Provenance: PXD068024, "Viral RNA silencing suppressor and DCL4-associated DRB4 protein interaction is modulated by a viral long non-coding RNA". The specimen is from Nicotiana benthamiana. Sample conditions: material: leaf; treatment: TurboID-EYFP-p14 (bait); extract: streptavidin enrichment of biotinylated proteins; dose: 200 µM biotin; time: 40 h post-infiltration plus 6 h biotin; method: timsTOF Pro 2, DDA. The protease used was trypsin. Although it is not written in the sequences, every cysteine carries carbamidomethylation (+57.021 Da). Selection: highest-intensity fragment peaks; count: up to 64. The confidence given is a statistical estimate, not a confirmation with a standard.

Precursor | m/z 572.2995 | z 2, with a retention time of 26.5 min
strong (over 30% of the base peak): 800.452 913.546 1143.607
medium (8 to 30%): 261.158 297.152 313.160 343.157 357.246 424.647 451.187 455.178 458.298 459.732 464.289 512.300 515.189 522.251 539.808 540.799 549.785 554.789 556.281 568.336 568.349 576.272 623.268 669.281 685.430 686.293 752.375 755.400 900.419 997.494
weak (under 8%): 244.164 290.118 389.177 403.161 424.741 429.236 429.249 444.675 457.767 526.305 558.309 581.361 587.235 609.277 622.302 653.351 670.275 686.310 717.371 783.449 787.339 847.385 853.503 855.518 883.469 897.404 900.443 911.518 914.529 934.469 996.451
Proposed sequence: DDLDNLTLPK (99%)
Theoretical neutral mass: 1142.5819 Da
Matched intensity: 31%
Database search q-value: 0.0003
Precursor neutral mass: 1142.584 Da
Peak assignments: y7 = 800.452, y8 = 913.546, y6 = 685.430, y3 = 357.246, y4 = 458.298, b6 = 686.293, b8 = 900.419, b6-17 = 669.281, b9 = 997.494, y2 = 244.164, b7 = 787.339